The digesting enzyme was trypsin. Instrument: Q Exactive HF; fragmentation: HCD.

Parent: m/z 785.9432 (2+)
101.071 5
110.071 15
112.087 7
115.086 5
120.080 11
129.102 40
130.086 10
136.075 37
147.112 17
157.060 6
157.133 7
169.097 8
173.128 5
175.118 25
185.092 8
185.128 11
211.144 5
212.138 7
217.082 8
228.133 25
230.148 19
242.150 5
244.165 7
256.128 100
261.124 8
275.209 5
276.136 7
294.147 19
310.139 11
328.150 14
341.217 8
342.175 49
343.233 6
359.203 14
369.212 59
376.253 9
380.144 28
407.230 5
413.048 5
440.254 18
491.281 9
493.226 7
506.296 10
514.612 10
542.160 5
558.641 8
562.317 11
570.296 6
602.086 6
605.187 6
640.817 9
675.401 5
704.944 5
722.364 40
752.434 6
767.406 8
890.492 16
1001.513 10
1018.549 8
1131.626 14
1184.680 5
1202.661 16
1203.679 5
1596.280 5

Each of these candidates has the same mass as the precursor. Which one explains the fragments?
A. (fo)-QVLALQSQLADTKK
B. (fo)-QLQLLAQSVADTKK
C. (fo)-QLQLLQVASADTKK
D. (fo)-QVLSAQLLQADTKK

(fo)-QVLALQSQLADTKK, listed as A.

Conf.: 90%
Peak annotations: 256.128 b2 | 369.212 b3 | 129.102 y1-H2O | 228.133 a2 | 147.112 y1 | 890.492 y8 | 1202.661 y11 | 1131.626 y10 | 562.317 y5 | 130.086 y1-NH3 | 1001.513 y9-NH3 | 491.281 y4 | 376.253 y3 | 341.217 a3 | 1018.549 y9 | 157.060 b1 | 675.401 y6 | 101.071 immonium Q | 275.209 y2